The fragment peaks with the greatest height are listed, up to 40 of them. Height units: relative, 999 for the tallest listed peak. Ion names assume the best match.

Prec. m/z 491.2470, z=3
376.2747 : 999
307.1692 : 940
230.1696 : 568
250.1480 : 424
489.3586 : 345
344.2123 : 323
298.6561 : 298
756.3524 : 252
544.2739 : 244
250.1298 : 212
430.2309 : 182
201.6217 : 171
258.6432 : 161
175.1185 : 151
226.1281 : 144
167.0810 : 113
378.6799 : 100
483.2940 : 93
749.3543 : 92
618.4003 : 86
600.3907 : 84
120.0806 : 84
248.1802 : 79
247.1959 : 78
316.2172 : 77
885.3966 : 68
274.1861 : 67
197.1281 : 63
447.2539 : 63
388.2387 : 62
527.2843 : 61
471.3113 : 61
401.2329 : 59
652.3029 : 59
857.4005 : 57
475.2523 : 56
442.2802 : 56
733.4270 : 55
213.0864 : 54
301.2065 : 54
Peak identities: 376.2747 (y1); 230.1696 (tag ion); 489.3586 (y2); 344.2123 (b1); 756.3524 (b5-H3PO4); 544.2739 (b3-H3PO4); 618.4003 (y3); 600.3907 (y3-H2O); 316.2172 (a1); 885.3966 (b6-H3PO4); 447.2539 (a2); 475.2523 (b2); 733.4270 (y4)
Sequence: [TMT6plex]-NMS[Phospho]PDEIK[TMT6plex] - very high
Modifications: a TMT 6/10/11-plex tag on the N-terminus, phosphorylation on S3 and a TMT 6/10/11-plex tag on K8 | Precursor mass error: -0.2 ppm | Share of listed intensity explained: 45% | Bond coverage: 6 of 7 | Protein: SAP30-binding protein (SAP30BP, Q9UHR5) | Protein positions: 111-118 | Species: Homo sapiens | Neutral mass: 1470.719 Da | Residues the ladder does not order: S3-P4

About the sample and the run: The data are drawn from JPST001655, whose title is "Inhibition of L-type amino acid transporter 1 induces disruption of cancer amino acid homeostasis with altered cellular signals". The sample was prepared from Homo sapiens. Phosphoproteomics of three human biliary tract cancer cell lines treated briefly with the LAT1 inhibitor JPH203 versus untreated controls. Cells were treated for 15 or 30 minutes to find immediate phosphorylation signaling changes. Proteins were proteolysed with trypsin. Spectra were acquired on Q Exactive.